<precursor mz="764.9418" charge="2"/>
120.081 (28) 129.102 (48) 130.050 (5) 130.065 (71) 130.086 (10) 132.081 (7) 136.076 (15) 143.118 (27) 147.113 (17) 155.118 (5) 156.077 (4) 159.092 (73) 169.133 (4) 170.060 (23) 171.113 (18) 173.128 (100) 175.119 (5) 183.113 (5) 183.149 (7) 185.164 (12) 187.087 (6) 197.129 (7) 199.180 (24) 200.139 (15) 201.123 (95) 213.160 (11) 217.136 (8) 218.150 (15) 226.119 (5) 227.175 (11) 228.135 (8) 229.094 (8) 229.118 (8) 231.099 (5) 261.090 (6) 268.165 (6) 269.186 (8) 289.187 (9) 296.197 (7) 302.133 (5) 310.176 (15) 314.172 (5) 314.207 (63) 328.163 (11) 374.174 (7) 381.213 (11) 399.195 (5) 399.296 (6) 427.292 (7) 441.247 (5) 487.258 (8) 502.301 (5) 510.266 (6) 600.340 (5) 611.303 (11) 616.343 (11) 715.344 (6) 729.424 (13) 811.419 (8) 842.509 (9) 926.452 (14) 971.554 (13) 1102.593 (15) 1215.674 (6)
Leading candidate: TVLIMELINNVAKA
Chance of being right: 99%
Elemental formula: C68H121N17O20S
Calculated monoisotopic mass: 1527.8695 Da
Explained intensity: 42%
Source protein: ATP synthase F(1) complex catalytic subunit beta, mitochondrial (Atp5f1b, P56480)
Protein's organism: Mus musculus
Measured neutral mass: 1527.869 Da
Specificity: one end was not made by the enzyme
Order not shown by the fragments: T1-V2, N10-V11, K13-A14
Ions assigned: a2 = 173.128, b2 = 201.123, b3 = 314.207, y2-H2O = 200.139, y10 = 1102.593, y2 = 218.150, y7 = 729.424, y9 = 971.554, int. NNV = 328.163, y6 = 616.343, y8 = 842.509, y3 = 289.187, int. LIME = 487.258, int. IME = 374.174, b3-H2O = 296.197, b4 = 427.292, y11 = 1215.674, a4 = 399.296, y5 = 502.301, b2-H2O = 183.113, int. INNV = 441.247

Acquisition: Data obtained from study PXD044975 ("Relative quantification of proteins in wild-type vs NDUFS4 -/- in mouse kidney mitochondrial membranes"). The sample analysed here came from Mus musculus. Digestion: trypsin. MS/MS on Q Exactive HF, fragmentation by HCD.